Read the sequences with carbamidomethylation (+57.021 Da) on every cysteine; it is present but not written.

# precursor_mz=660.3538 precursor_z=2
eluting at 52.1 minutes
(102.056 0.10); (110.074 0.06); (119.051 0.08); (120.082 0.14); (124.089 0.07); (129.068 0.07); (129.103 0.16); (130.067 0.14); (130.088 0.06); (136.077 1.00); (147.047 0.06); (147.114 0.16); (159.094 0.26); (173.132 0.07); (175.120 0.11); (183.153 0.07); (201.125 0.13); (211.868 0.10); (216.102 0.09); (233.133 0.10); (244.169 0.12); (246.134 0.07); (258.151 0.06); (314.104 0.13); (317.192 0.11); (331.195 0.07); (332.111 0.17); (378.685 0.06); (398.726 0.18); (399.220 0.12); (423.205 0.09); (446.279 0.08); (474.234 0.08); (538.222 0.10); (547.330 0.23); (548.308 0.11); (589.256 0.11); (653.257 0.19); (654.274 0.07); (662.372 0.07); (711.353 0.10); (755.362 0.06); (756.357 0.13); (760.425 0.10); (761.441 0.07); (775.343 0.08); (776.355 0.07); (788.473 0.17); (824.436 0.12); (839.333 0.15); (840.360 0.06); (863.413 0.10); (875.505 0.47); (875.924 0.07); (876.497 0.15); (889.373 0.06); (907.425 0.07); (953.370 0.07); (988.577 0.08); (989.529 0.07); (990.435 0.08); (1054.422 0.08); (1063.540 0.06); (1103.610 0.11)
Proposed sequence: ESDLSQLTASIR
Est. probability: 0.99
PTMs: none | Molecular formula: C54H94N16O22 | Theoretical neutral mass: 1318.6729 Da | Matched intensity: 24% | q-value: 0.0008 | Cleavage: one end was not made by the enzyme
Annotated peaks:
- a1, 102.06
- y1, 175.12
- b3-H2O, 314.10
- b3, 332.11
- y4, 446.28
- y5, 547.33
- b7-H2O, 755.36
- b7-NH3, 756.36
- y7, 788.47
- y8, 875.51
- y9, 988.58
- y10, 1103.61

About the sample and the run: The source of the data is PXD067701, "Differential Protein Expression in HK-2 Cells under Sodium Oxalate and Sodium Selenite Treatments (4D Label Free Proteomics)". Taxon: Homo sapiens. Conditions of this sample: strain: HK-2; material: cells; treatment: sodium oxalate. Protein cleavage by trypsin. Instrument: Q Exactive (fragmentation by HCD).